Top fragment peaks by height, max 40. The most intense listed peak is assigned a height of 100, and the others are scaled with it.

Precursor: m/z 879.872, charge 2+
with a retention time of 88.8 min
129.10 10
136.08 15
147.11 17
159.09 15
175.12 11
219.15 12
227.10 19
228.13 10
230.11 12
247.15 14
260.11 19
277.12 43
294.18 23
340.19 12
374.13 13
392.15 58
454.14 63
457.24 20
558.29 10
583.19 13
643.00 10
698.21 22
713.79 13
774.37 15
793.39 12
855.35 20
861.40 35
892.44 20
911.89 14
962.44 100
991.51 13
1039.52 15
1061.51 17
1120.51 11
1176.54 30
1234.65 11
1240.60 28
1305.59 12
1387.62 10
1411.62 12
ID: C[+39.9949]YFEDVTSTDTYFK
Conf.: 70%
Competing matches: anything else (prob. 30%)
Measured neutral mass: 1757.729 Da
Annotation: 129.10 [y1-H2O]; 136.08 [imm. Y]; 147.11 [y1]; 277.12 [int. FE]; 294.18 [y2]; 374.13 [int. FED-H2O]; 392.15 [int. FED]; 454.14 [b3]; 457.24 [y3]; 558.29 [y4]; 583.19 [b4]; 698.21 [b5]; 774.37 [y6]; 861.40 [y7]; 962.44 [y8]; 1061.51 [y9]; 1176.54 [y10]; 1305.59 [y11]

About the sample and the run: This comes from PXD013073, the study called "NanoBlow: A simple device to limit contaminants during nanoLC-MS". Species sampled: Mus musculus. Recorded for this sample: material: brain tryptic digest; dose: 100 ng peptide injected. Proteins were digested with trypsin. Measured on Q Exactive (HCD).